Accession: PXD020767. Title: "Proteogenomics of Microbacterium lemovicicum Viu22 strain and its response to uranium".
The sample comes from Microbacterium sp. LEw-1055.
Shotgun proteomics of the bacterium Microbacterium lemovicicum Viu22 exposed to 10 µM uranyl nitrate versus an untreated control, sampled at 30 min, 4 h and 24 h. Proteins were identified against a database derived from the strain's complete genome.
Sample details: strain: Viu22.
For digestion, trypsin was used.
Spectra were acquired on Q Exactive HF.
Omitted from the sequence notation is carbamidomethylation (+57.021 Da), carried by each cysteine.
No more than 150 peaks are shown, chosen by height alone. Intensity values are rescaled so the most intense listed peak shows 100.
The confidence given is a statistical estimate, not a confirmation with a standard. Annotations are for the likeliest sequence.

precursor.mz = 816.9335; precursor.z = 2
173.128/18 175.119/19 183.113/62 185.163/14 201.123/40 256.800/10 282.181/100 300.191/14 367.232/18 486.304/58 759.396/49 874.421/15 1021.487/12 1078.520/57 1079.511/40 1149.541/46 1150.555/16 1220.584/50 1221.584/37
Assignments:
a2 173.128
y1 175.119
b2-H2O 183.113
b2 201.123
b3-H2O 282.181
b3 300.191
y4 486.304
y7 759.396
y8 874.421
y9 1021.487
y10 1078.520
y11 1149.541
y12 1220.584
y12+i 1221.584
Best hit: VTVIAAGFDSGEPTLR
Posterior probability: 99%
Calculated mass: 1631.8519 Da
Share of listed intensity explained: 85%
Observed mass: 1631.852 Da
Stretches of unproven order: V1-T2, S10-E12, P13-L15